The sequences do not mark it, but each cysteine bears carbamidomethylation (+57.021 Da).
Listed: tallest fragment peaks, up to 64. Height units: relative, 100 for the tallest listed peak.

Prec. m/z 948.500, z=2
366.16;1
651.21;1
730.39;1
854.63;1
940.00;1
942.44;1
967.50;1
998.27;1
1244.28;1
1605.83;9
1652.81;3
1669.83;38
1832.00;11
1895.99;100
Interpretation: LIPHMHSIIQYM[Oxidation]LQR [weak]
Peak assignments: 366.16 PHM internal; 940.00 p-NH3++; 967.50 y7; 1605.83 y13-CH4SO; 1652.81 y13-NH3; 1669.83 y13; 1895.99 p

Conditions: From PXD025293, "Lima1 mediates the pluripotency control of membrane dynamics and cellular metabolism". Species: Mus musculus. Sample conditions: treatment: proximity-dependent biotinylation of Lima1 interactors; extract: anti-biotin antibody enrichment of biotinylated peptides. Proteins were proteolysed with trypsin. MS instrument: timsTOF Pro. Where isotope peaks gave a fragment's charge, it was converted to its singly charged m/z.